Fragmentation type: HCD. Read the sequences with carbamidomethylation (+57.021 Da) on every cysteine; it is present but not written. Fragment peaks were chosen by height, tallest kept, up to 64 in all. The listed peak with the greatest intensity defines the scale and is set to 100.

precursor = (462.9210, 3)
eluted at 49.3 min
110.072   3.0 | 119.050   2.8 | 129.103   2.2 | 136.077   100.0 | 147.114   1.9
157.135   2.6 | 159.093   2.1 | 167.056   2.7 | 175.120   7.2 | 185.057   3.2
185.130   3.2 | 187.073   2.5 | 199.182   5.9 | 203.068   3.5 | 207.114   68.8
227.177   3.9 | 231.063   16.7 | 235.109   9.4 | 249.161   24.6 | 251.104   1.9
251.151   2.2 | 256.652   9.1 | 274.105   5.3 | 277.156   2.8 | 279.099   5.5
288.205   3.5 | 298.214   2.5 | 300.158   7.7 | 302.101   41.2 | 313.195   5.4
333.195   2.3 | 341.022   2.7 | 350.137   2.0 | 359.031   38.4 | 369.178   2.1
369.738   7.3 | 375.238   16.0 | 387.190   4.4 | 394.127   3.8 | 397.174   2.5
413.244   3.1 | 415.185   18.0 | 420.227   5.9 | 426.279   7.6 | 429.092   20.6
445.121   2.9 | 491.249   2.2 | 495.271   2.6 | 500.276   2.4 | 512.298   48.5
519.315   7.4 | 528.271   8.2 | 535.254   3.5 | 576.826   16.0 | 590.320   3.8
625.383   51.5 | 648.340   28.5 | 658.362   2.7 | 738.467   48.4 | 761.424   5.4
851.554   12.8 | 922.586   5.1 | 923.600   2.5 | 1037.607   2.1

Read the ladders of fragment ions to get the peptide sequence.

Precursor (3+) at m/z 462.9210: neutral mass 1385.741 Da.

y series, read from the C-terminus, starting from water plus a proton (19.018):
y1 175.120: +156.102 = R
y2 288.205: +113.085 = L/I
y3 375.238: +87.033 = S
y4 512.298: +137.060 = H
y5 625.383: +113.085 = L/I
y6 738.467: +113.084 = L/I
y7 851.554: +113.087 = L/I
y8 922.586: +71.032 = A
Step from the last y ion to MH+: 464.16 = residues left unassigned

b series read N-terminus first; origin at a proton (1.007):
b2 235.109: +234.102 = maybe A + Y, or F + S, or H + P; order not shown
b3 350.137: +115.028 = D

Given the precursor mass, the b ion at 350.137 and the y ion at 922.586 break bonds that are 115.03 apart: D

Reading, N- to C-terminus: (234.102 Da)DDALLLHSLR (unresolved stretches are given as masses). Any L could be I.

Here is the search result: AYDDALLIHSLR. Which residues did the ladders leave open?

234.102 = AY (calculated 234.100)
The peptide's calculated mass is 1385.730 Da.

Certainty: 0.99
Annotated peaks:
imm(H)	110.072
imm(Y)	136.077
internal AL-CO	157.135
y1	175.120
internal AL	185.130
internal DA	187.073
internal LL-CO	199.182
internal DD-CO	203.068
a2	207.114
internal LL	227.177
internal DD	231.063
b2	235.109
internal YD-CO	251.104
internal IH	251.151
y4++	256.652
internal YD	279.099
y2	288.205
internal ALL	298.214
internal DAL	300.158
internal DDA	302.101
y5++	313.195
b3	350.137
y6++	369.738
y3	375.238
internal YDD	394.127
internal DALL	413.244
internal DDAL	415.185
y7++	426.279
y4-NH3	495.271
y4	512.298
y9++	519.315
y10++	576.826
y5	625.383
y11++	658.362
y6	738.467
y7	851.554
y8	922.586
Another precursor seems to contribute: YILDSWK [z=2] - y1 147.114, b2 277.156, y2 333.195, y3 420.227, y4 535.254, y5 648.340, y6 761.424